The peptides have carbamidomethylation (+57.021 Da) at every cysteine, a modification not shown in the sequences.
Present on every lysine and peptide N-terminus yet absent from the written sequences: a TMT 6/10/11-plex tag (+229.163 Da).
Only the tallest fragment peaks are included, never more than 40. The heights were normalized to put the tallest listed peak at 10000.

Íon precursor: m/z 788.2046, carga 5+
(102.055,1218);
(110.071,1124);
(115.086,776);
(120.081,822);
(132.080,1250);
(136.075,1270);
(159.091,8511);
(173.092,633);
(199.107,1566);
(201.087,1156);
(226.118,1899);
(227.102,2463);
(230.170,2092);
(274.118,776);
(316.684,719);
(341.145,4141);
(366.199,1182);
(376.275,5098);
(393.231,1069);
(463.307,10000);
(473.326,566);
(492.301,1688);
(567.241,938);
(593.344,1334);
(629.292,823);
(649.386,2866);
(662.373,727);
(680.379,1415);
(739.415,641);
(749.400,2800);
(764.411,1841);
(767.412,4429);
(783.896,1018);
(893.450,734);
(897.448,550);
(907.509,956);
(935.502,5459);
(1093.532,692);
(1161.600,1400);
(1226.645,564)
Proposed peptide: YVTSSPAPEPQDPSVYFVHSILTVAEEDWSK
Match probability: 0.90
PTMs: only the fixed ones | Chemical formula: C175[13C]8H272N38[15N]2O56 | Precursor mass error: -0.2 ppm | Matched intensity: 92% | Residues whose order the peaks leave open: P6-A7, P8-E9, P10-V24, A25-E26
Peaks accounted for: y2 463.307, imm W 159.091, b7 935.502, y1 376.275, b5 767.412, internal PQD 341.145, y3 649.386, b5-H2O 749.400, internal PE 227.102, intact tag 230.170, internal PQ 226.118, y4 764.411, b2 492.301, internal PE-CO 199.107, b4 680.379, b9 1161.600, b3 593.344, imm Y 136.075, imm E 102.055, internal AE 201.087, imm H 110.071, b1 393.231, a7 907.509, internal PEPQD 567.241, imm F 120.081, internal WS 274.118, y5 893.450, b4-H2O 662.373, y3-NH3++ 316.684, y7 1093.532, a5 739.415, internal AE-CO 173.092

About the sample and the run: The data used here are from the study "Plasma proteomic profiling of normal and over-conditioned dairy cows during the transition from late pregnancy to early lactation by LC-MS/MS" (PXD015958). Sample species: Bos taurus. Experimental condition: strain: Holstein; material: blood plasma. Peptides were generated by digestion with trypsin. Spectra were acquired on Q Exactive Plus.